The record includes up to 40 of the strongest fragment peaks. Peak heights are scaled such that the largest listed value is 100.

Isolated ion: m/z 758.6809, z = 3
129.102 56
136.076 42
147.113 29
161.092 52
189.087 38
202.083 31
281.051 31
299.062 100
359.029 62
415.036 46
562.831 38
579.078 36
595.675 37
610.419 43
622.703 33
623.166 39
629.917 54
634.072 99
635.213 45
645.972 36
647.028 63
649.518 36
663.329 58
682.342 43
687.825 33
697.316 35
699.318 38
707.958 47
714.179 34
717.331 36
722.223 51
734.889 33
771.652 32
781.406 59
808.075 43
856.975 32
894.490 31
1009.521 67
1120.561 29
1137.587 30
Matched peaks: [(129.102, "y1-H2O"), (136.076, "imm Y"), (147.113, "y1"), (161.092, "a2"), (189.087, "b2"), (682.342, "y5"), (781.406, "y6"), (894.490, "y7"), (1009.521, "y8"), (1120.561, "y9-NH3"), (1137.587, "y9")]
Proposed peptide: TSQN[Deamidated]SELNNM[Oxidation]QDLVEDYKK picked at isotope +1 (0.55); else TSQ[Deamidated]NSELNNM[Oxidation]QDLVEDYKK picked at isotope +1 (0.20)

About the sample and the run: The sample material stems from Homo sapiens. Recorded for this sample: strain: HEK293T; material: cell lysate pulldown; extract: neutravidin affinity pulldown. Digestion enzyme: trypsin. Instrument of acquisition: Orbitrap Exploris 480. Multiply charged fragments may be listed at their singly charged m/z, since the data were charge-deconvoluted.